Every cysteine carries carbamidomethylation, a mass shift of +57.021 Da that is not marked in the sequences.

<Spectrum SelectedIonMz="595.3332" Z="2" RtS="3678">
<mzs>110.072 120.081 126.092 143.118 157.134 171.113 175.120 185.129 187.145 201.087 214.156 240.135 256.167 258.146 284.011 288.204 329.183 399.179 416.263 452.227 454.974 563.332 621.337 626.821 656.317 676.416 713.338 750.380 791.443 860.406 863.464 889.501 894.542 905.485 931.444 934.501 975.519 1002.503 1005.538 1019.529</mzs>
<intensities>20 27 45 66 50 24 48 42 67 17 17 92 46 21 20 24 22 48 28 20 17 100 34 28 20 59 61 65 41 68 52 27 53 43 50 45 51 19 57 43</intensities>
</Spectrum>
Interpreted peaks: imm F at 120.08; imm K(ac)-NH3 at 126.09; imm K(ac) at 143.12; a_2+ at 157.13; y_1+ at 175.12; b_2+ at 185.13; b_3+ at 256.17; y_4+ at 621.34; y_5+ at 750.38; y_6+ at 863.46; y_7+ at 934.50; y_8+ at 1005.54
Top hit: ALAALEEFK[Acetyl]R [99%]
Modified residues: acetylation on K9
Theoretical neutral mass: 1188.6503 Da
Mass error: +1.3 ppm
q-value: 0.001
Protein: Protein-lysine N-methyltransferase EFM5 (EFM5, P53200)
Species: Saccharomyces cerevisiae
Neutral mass: 1188.652 Da
Termini: one end was not made by the enzyme
Order taken from the database: A1-L2, E7-K9

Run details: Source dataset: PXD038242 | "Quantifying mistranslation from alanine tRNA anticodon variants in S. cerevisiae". The sample was prepared from Saccharomyces cerevisiae. The sample: material: cells; medium: medium lacking leucine and uracil. Protein cleavage by trypsin. Instrument: Orbitrap Eclipse; fragmentation: HCD.